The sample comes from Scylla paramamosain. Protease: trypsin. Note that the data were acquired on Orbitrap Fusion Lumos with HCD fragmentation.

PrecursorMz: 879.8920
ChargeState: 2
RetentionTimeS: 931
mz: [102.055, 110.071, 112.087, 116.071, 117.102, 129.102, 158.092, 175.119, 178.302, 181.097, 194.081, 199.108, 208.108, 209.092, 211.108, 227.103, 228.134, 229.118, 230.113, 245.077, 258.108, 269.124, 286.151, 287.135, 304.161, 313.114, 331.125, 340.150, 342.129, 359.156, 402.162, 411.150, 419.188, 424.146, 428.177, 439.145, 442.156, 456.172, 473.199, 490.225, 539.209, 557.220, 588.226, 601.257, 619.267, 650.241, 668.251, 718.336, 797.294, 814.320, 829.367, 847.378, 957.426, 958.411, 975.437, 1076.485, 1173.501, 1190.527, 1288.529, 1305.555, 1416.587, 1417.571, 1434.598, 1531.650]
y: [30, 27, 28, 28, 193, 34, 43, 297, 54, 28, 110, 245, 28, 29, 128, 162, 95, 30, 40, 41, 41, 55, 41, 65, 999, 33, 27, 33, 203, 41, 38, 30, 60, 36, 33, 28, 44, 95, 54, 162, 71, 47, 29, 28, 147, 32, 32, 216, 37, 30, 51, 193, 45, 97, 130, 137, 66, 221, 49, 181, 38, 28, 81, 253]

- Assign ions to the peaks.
  y(1)+	175.119
y(2)+	304.161
y(3)+	419.188
y(4)+	490.225
y(5)+	619.267
y(6)+	718.336
y(7)+	847.378
y(8)+	975.437
y(9)+	1076.485
y(10)+	1190.527
y(11)+	1305.555
y(12)+	1434.598
y(13)+	1531.650
b(2)+	228.134
y(1)-NH3+	158.092
y(2)-H2O+	286.151
y(2)-NH3+	287.135
y(3)-NH3+	402.162
y(4)-NH3+	473.199
y(5)-H2O+	601.257
y(7)-H2O+	829.367
y(8)-H2O+	957.426
y(8)-NH3+	958.411
y(10)-NH3+	1173.501
y(11)-NH3+	1288.529
y(12)-H2O+	1416.587
y(12)-NH3+	1417.571
b(2)-NH3+	211.108
internal-PE-CO	199.108
internal-PE-H2O	209.092
internal-PE	227.103
internal-EV	229.118
internal-TQ	230.113
internal-ED	245.077
internal-QE	258.108
internal-DNT-H2O	313.114
internal-DNT	331.125
internal-PED	342.129
internal-TQE	359.156
internal-PEDN	456.172
internal-PEDNT	557.220
imm(E)	102.055
imm(R-NH3)	112.087

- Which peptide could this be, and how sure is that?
  VQPEDNTQEVEADER - 99%

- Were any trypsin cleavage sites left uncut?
  No.

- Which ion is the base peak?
  m/z 304.161 is due to y(2)+, that is, the last 2 residues (ER), charge 1+.

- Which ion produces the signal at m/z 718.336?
  m/z 718.336 is labelled y(6)+, which refers to the last 6 residues (VEADER), charge 1+.

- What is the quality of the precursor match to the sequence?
  The error is -0.5 ppm relative to the theoretical m/z of 879.8925.